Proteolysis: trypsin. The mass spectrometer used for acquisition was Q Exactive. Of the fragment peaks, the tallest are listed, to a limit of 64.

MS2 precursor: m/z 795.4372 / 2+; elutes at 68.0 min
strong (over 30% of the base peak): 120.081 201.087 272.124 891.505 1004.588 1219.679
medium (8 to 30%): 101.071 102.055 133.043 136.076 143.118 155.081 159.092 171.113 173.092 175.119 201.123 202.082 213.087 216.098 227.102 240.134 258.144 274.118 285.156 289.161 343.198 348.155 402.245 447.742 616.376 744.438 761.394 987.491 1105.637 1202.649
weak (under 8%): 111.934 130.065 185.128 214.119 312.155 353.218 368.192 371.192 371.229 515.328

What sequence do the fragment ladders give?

The precursor at m/z 795.4372 with charge 2+ has a neutral mass of 1588.860 Da.

The y series is read from the C-terminus and starts from water plus a proton (19.018):
y1 175.119: +156.101 = R
y2 289.161: +114.042 = N
y3 402.245: +113.084 = L/I
y4 515.328: +113.083 = L/I
y5 616.376: +101.048 = T
y6 744.438: +128.062 = Q
y7 891.505: +147.067 = F
y8 1004.588: +113.083 = L/I
y9 1105.637: +101.049 = T
y10 1219.679: +114.042 = N
Step from the final y ion to the whole peptide (MH+): 370.19 = a gap of unknown composition

Series: b; read from: N-terminus; start: a proton (1.007):
b2 201.087: +200.080 = a gap that fits A + E (order open)
b3 272.124: +71.037 = A
b4 371.192: +99.068 = V

Together the steps give [200.080]AVNTLFQTLLNR, with each open stretch written as its mass. L is written for L/I.

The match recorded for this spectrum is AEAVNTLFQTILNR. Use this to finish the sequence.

AE accounts for the 200.080 gap (calc. 200.080).
Total: 1588.857 Da calculated, 1588.860 Da from the precursor.

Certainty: firm
Peaks accounted for: 201.087 [b2+], 272.124 [b3+], 891.505 [y7+], 1219.679 [y10+], 120.081 [Imm-F], 1004.588 [y8+], 173.092 [a2+], 175.119 [y1+], 143.118 [AV-CO internal], 744.438 [y6+], 1105.637 [y9+], 101.071 [Imm-Q], 171.113 [AV internal], 216.098 [NT internal], 402.245 [y3+], 616.376 [y5+], 102.055 [Imm-E], 1202.649 [y10-NH3+], 289.161 [y2+], 285.156 [AVN internal], 343.198 [a4+], 214.119 [VN internal], 515.328 [y4+], 371.192 [b4+]